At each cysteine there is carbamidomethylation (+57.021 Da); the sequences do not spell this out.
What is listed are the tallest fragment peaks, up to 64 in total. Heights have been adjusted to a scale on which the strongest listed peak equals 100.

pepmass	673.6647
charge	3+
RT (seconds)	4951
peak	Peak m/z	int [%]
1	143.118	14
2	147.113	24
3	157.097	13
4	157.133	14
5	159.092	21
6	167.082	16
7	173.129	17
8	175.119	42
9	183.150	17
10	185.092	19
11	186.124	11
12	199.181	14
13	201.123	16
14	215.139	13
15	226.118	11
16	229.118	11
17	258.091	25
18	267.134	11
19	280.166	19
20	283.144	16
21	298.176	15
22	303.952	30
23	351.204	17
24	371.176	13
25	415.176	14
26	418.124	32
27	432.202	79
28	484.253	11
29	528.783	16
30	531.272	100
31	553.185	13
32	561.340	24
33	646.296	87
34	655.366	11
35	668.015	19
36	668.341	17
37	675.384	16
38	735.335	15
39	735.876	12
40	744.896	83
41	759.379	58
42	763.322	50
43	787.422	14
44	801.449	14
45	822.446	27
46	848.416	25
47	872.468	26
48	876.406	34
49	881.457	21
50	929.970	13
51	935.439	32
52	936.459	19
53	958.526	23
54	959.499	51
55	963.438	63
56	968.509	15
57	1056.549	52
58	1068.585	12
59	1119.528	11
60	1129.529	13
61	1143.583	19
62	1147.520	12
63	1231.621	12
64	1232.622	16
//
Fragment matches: no ion series assigned
Likeliest peptide: no peptide assigned

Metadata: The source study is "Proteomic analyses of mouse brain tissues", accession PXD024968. Species sampled: Mus musculus. Cleaved with trypsin. Note that the data were acquired on Q Exactive HF with HCD fragmentation.